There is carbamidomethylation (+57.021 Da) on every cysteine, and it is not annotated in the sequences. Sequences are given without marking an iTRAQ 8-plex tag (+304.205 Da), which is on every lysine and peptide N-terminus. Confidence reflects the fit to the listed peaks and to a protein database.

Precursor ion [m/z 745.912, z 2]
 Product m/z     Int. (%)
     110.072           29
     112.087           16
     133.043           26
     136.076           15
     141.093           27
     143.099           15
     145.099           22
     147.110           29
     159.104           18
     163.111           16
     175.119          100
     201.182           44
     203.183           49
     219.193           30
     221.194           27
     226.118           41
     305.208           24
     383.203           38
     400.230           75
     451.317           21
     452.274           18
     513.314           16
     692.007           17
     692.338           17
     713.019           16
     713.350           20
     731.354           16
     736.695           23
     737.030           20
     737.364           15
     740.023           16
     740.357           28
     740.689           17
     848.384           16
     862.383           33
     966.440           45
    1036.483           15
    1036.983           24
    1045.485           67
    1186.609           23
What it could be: {"FMGAEEAK": "90%"}
Mods: only the fixed ones; Formula: C52[13C]14H107N15[15N]2O19S; Calculated mass: 1489.8060 Da; Matched intensity: 3%; Bonds covered: 2 of 7; Source protein: ATP-dependent Clp protease proteolytic subunit (C7M84_001881, A0A3R7PWL4); Residues: 94-101; Organism: Penaeus vannamei; Precursor neutral mass: 1489.809 Da; Stretches of unproven order: M2-A7
Fragment matches: y1 at 451.32; b1 at 452.27

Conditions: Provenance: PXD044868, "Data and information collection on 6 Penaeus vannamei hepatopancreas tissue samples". Species of origin: Penaeus vannamei. Sample details: material: hepatopancreas; treatment: white spot syndrome virus infection; time: 12 h post infection. The proteins underwent trypsin digestion. These spectra were measured on Q Exactive HF.